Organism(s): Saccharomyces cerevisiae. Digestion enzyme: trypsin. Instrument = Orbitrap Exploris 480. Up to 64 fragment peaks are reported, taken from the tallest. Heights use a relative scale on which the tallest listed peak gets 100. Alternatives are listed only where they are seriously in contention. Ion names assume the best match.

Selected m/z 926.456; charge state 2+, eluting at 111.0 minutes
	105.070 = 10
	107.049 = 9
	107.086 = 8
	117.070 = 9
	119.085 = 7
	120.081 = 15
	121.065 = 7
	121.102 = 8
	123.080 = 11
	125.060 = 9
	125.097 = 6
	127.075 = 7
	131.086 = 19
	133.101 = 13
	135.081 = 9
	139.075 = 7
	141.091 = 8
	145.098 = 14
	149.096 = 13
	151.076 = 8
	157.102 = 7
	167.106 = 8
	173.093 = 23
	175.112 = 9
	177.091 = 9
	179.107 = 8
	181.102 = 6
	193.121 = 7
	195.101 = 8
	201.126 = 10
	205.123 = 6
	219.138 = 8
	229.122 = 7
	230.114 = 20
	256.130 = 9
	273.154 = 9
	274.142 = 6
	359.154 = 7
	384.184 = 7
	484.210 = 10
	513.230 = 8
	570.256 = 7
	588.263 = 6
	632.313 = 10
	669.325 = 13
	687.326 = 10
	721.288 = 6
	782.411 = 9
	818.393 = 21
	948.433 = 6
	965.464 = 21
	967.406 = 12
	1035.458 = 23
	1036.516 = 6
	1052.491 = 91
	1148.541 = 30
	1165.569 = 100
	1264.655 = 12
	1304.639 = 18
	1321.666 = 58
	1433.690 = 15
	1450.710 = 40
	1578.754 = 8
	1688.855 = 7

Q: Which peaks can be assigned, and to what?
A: 120.081 = imm F, 145.098 = a2, 173.093 = b2, 230.114 = int TQ, 256.130 = b3-H2O, 274.142 = b3, 359.154 = int TQE, 384.184 = b4-H2O, 513.230 = b5-H2O, 570.256 = b6-H2O, 588.263 = b6, 632.313 = y6, 669.325 = b7-H2O, 687.326 = b7, 782.411 = b8-H2O, 818.393 = y7, 948.433 = y8-NH3, 965.464 = y8, 1035.458 = y9-NH3, 1052.491 = y9, 1148.541 = y10-NH3, 1165.569 = y10, 1264.655 = y11, 1304.639 = y12-NH3, 1321.666 = y12, 1450.710 = y13, 1578.754 = y14

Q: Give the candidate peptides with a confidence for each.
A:
#1 TATQEGVISFWRGNTAN (secure, 99%)

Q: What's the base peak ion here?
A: That peak, m/z 1165.569, is y10: the last 10 residues (ISFWRGNTAN), charge 1+.

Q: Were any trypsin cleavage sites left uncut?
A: Cleavage was missed after R12, for a total of 1.

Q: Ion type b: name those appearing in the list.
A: b2, b3, b6 and b7.